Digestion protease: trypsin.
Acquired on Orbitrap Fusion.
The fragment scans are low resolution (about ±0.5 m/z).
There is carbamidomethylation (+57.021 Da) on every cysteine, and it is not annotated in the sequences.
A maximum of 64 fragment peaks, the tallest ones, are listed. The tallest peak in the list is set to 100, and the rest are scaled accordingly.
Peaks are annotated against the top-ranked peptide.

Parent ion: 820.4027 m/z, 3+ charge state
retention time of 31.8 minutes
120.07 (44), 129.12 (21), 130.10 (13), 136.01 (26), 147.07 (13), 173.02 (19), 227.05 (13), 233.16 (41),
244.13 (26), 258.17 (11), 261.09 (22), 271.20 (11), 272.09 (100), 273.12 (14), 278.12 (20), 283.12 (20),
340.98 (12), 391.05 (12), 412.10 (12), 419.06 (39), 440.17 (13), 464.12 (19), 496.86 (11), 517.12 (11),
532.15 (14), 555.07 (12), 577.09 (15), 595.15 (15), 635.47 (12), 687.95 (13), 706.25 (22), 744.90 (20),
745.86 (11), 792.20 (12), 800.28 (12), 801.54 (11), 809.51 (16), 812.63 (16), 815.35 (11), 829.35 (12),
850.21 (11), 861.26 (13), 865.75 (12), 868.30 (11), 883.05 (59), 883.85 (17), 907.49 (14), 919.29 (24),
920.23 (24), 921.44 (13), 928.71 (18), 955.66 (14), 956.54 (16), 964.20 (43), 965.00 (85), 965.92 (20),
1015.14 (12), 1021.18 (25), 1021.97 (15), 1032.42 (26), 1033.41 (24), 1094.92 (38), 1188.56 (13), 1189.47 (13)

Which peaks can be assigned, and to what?
147.07 is y1 +K; 278.12 is y2 +M; 464.12 is y4 +GE; 706.25 is y6 +NK; 919.29 is y8 +VN; 1032.42 is y9 +I; 1188.56 is y11 +GV; 595.15 is y11 2+; 744.90 is y14 2+ +DNA; 809.51 is y15 2+ +E; 883.05 is y16 2+ +F; 964.20 is y17 2+ +Y; 1021.18 is y18 2+ +I; 1094.92 is y19 2+ +F; 173.02 is b2 +DG; 272.09 is b3 +V; 419.06 is b4 +F; 532.15 is b5 +I; 261.09 is y2-NH3; 244.13 is a3; 120.07 is imm F; 136.01 is imm Y

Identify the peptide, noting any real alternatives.
DGVFIYFEDNAGVIVNNKGEMK (0.85); alternatively DGVFLYFEDNAGVIVNNKGEMK (0.10)

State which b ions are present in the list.
b2, b3, b4 and b5.